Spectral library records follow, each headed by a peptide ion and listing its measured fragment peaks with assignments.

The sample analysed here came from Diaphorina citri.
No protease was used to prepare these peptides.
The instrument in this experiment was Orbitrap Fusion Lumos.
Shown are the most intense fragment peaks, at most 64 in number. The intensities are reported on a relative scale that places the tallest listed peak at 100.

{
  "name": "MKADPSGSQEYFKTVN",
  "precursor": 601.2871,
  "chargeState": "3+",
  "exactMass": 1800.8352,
  "peakList": [[101.071, 11, "imm Q"], [102.055, 10, "imm E"], [104.053, 11, "imm M"], [110.072, 11], [120.081, 16, "imm F"], [129.103, 100], [133.061, 60, "y1"], [136.076, 40, "imm Y"], [173.129, 6, "internal TV-CO"], [185.092, 6, "internal PS"], [201.124, 12, "internal TV"], [216.098, 7, "internal SQ"], [217.119, 11], [230.077, 13], [232.130, 7, "y2"], [260.144, 14, "b2"], [276.171, 19, "internal FK"], [283.145, 6, "internal YF-CO"], [285.157, 13], [311.138, 6, "internal YF"], [315.166, 8, "y3-H2O"], [331.181, 6, "b3"], [343.162, 10], [378.672, 8, "b8-H2O 2+"], [383.231, 7], [384.227, 6], [387.183, 8], [446.208, 40, "b4"], [446.722, 7], [457.203, 7, "internal PSGSQ"], [461.273, 29, "y4"], [476.290, 8, "internal FKTV"], [482.301, 7], [505.752, 6, "y8-H2O 2+"], [506.260, 6], [516.224, 6, "b10 2+"], [540.285, 11, "internal YFKT"], [584.278, 8], [586.246, 8, "internal PSGSQE"], [591.319, 7, "y5-NH3"], [608.343, 42, "y5"], [621.341, 8], [630.293, 12, "b6"], [639.354, 10], [651.316, 6], [669.319, 8], [687.315, 20, "b7"], [729.322, 9], [730.323, 16], [750.385, 8], [754.384, 8, "y6-NH3"], [756.338, 11, "b8-H2O"], [771.406, 33, "y6"], [772.421, 10], [774.347, 18, "b8"], [776.864, 6, "b14-H2O 2+"], [785.864, 6, "b14 2+"], [791.377, 6], [884.399, 6, "b9-H2O"], [900.447, 17, "y7"], [902.406, 18, "b9"], [1011.476, 6, "y8-NH3"], [1031.450, 16, "b10"], [1163.602, 6]]
}
Chance of being right: 0.98

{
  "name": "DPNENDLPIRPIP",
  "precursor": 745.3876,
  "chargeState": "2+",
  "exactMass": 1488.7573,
  "peakList": [[110.071, 9], [116.071, 21, "y1"], [120.081, 7], [126.055, 15], [127.087, 8], [129.102, 29], [136.076, 10], [155.081, 8], [159.076, 6], [169.097, 5], [173.129, 5], [183.149, 10], [185.092, 19, "a2"], [186.076, 7], [187.071, 9], [187.108, 6], [201.123, 6], [204.086, 13], [211.144, 11, "y2-H2O"], [212.103, 8, "internal PN"], [213.087, 13, "b2"], [244.092, 6, "internal NE"], [258.144, 6], [286.138, 6], [310.103, 9, "b3-NH3"], [327.129, 13, "b3"], [341.145, 6, "internal PNE"], [367.245, 11, "internal PIR"], [426.195, 9], [444.206, 5], [456.173, 15, "b4"], [482.309, 16, "y4"], [532.277, 11], [535.325, 10], [544.311, 8], [549.388, 6], [562.316, 6], [570.214, 9, "b5"], [577.383, 11, "internal PIRPI"], [591.350, 6], [631.332, 5], [649.356, 9], [668.213, 13, "b6-NH3"], [679.345, 5, "b12-NH3 2+"], [685.241, 11, "b6"], [687.865, 7], [692.446, 100, "y6"], [728.372, 7], [736.873, 5, "prec-NH3 2+"], [781.287, 9], [798.321, 13, "b7"], [805.531, 34, "y7"], [859.468, 6], [909.489, 6], [920.554, 20, "y8"], [934.353, 6], [949.522, 6], [1034.599, 36, "y9"], [1110.432, 15], [1111.419, 5], [1146.618, 6, "y10-NH3"], [1163.641, 20, "y10"], [1164.626, 15], [1277.688, 12, "y11"]]
}
Chance of being right: 0.99

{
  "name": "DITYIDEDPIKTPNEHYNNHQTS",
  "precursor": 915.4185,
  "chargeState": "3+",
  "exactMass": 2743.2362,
  "peakList": [[110.071, 13, "imm H"], [126.055, 27], [129.102, 16], [136.075, 18, "imm Y"], [138.055, 10], [144.065, 12], [168.065, 6], [183.149, 8, "internal PI-CO"], [186.076, 18], [201.123, 100, "a2"], [204.086, 27], [211.143, 6, "internal PI"], [229.118, 45, "b2"], [237.123, 32, "internal TY-CO"], [249.159, 12], [265.117, 23, "internal TY"], [284.159, 5], [312.154, 51, "b3-H2O"], [317.145, 8, "y3-H2O"], [330.165, 41, "b3"], [339.238, 12, "internal PIK"], [360.102, 6, "internal DED"], [360.190, 6, "internal ITY-H2O"], [378.203, 5, "internal ITY"], [440.286, 8, "internal PIKT"], [447.224, 5], [457.153, 7, "internal DEDP"], [472.213, 7, "y4"], [473.186, 7, "internal IDED"], [475.217, 29, "b4-H2O"], [493.228, 15, "b4"], [534.289, 5], [535.292, 6], [536.298, 7], [570.237, 6], [700.295, 7, "y6"], [731.882, 5], [737.306, 5], [785.354, 7, "y13 2+"], [787.381, 11], [799.382, 6, "b14-H2O 2+"], [863.360, 9, "y7"], [881.415, 8, "y15-H2O 2+"], [881.913, 13, "y15-NH3 2+"], [882.938, 5], [883.461, 5], [890.422, 35, "y15 2+"], [912.461, 6], [947.938, 6, "y16 2+"], [966.926, 7], [1000.420, 9, "y8"], [1003.945, 6, "y17-NH3 2+"], [1006.416, 5], [1012.459, 6, "y17 2+"], [1023.458, 7], [1061.459, 10, "y18-NH3 2+"], [1069.970, 20, "y18 2+"], [1126.518, 14, "y19 2+"], [1208.048, 7, "y20 2+"], [1236.562, 5], [1258.568, 8, "y21 2+"], [1323.537, 8, "y11-NH3"], [1340.559, 24, "y11"], [1441.607, 13, "y12"]]
}
Chance of being right: 0.99

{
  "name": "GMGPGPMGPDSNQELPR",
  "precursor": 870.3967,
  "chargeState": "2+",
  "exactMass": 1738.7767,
  "peakList": [[110.072, 14], [126.055, 43], [127.086, 8, "internal GP-CO"], [129.102, 34], [136.075, 11], [138.055, 23], [144.066, 22], [155.081, 10, "internal GP"], [168.065, 7], [169.097, 8], [169.133, 7], [175.119, 10, "y1"], [186.076, 34], [199.108, 10], [201.123, 6], [204.087, 47], [212.103, 9, "internal GPG"], [213.123, 7], [216.133, 6], [226.156, 6], [227.103, 10], [240.135, 6], [241.118, 6], [244.130, 7], [255.146, 6, "y2-NH3"], [272.172, 34, "y2"], [307.176, 6], [324.164, 13], [343.146, 7, "b4"], [350.181, 13], [364.199, 7], [382.155, 11, "b5-H2O"], [385.255, 14, "y3"], [440.198, 13, "internal PGPMG"], [497.218, 9, "b6"], [529.301, 25], [552.261, 10], [610.247, 12, "b7-H2O"], [642.363, 8, "y5"], [667.268, 7, "b8-H2O"], [670.818, 38, "y12 2+"], [672.392, 8], [699.325, 12, "y13 2+"], [747.856, 48, "y14 2+"], [756.391, 8, "y6"], [758.423, 14], [758.840, 14], [776.366, 34, "y15 2+"], [806.446, 12], [842.427, 7], [843.434, 31, "y7"], [852.467, 11], [853.427, 8], [861.397, 17, "prec-H2O 2+"], [923.469, 10], [961.495, 8], [1055.515, 67, "y9"], [1086.538, 11], [1112.535, 100, "y10"], [1130.622, 16], [1243.582, 20, "y11"], [1333.677, 7], [1340.626, 38, "y12"], [1397.654, 23, "y13"]]
}
Chance of being right: 0.99

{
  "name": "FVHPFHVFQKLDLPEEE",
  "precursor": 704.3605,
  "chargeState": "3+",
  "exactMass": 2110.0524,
  "peakList": [[102.055, 24, "imm E"], [110.072, 55, "imm H"], [116.071, 9], [120.081, 44, "imm F"], [129.102, 26], [130.050, 17, "y1-H2O"], [136.076, 10], [148.061, 55, "y1"], [199.108, 17, "internal PE-CO"], [201.124, 9], [213.087, 9], [219.150, 40, "a2"], [227.103, 40, "internal PE"], [235.119, 16, "internal HP"], [237.135, 9, "internal VH"], [241.082, 34], [245.129, 8, "internal PF"], [247.145, 11, "b2"], [259.093, 91, "y2-H2O"], [277.103, 14, "y2"], [356.146, 34, "internal PEE"], [366.192, 17, "b3-H2O"], [369.198, 14], [382.188, 12, "internal HPF"], [383.195, 23, "b6 2+"], [384.203, 100, "b3"], [392.219, 8], [432.731, 9, "b7 2+"], [433.243, 15], [470.302, 9, "internal KLDL"], [479.275, 15], [481.258, 11, "b4"], [485.188, 18, "y4-H2O"], [503.199, 50, "y4"], [531.618, 9], [583.256, 77], [598.361, 14], [618.323, 8], [625.335, 12, "b10-H2O 2+"], [628.326, 11, "b5"], [681.871, 18], [690.882, 9, "b11 2+"], [737.392, 10, "a6"], [739.392, 7, "b12-H2O 2+"], [745.432, 14], [748.398, 27, "b12 2+"], [756.386, 12, "internal PFHVFQ"], [765.386, 28, "b6"], [790.926, 17], [794.919, 8], [796.934, 8], [803.925, 8], [804.939, 25, "b13 2+"], [861.450, 13], [864.451, 21, "b7"], [917.988, 11, "b15 2+"], [930.530, 10], [960.570, 9], [982.535, 7], [1011.527, 11, "b8"], [1017.590, 11], [1112.592, 15], [1139.584, 13, "b9"], [1225.672, 23]]
}
Chance of being right: 0.99

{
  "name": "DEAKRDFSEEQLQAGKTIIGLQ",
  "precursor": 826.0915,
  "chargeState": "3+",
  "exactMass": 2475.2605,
  "peakList": [[101.071, 9, "imm Q"], [120.081, 5, "imm F"], [126.055, 6], [129.102, 18], [130.050, 40, "y1-NH3"], [147.076, 100, "y1"], [171.113, 5, "internal IG"], [171.149, 7], [186.075, 5], [204.086, 10], [215.139, 6, "internal TI"], [217.081, 12, "a2"], [242.150, 6, "y2-H2O"], [245.076, 12, "b2"], [260.160, 18, "y2"], [317.181, 10, "y3"], [430.266, 10, "y4"], [513.339, 5], [584.257, 14], [584.375, 9], [604.265, 11, "b10 2+"], [612.777, 13], [659.289, 8, "b11-H2O 2+"], [659.782, 10, "b11-NH3 2+"], [668.293, 26, "b11 2+"], [683.452, 6], [710.836, 10], [712.448, 5], [715.336, 8, "b6"], [724.835, 18, "b12 2+"], [733.347, 9], [754.486, 9, "y7-H2O"], [780.353, 6, "b13-NH3 2+"], [788.866, 13, "b13 2+"], [824.381, 7, "b14 2+"], [829.517, 15, "y8"], [862.401, 8, "b7"], [882.546, 7, "y9-H2O"], [900.552, 23, "y9"], [916.948, 7, "b16 2+"], [945.461, 6], [949.451, 10], [958.468, 8, "b17-H2O 2+"], [958.957, 9, "b17-NH3 2+"], [967.466, 11, "b17 2+"], [993.492, 5], [1001.999, 6], [1010.516, 7], [1011.587, 14, "y10-NH3"], [1015.001, 8, "b18-H2O 2+"], [1015.504, 12, "b18-NH3 2+"], [1024.011, 16, "b18 2+"], [1028.614, 12, "y10"], [1072.541, 5], [1078.476, 10, "b9"], [1080.550, 17, "b19 2+"], [1100.563, 8], [1109.065, 19, "b20 2+"], [1141.707, 7], [1165.609, 14, "b21 2+"], [1207.521, 15, "b10"], [1335.583, 12, "b11"], [1448.664, 9, "b12"], [1576.720, 7, "b13"]]
}
Chance of being right: 0.99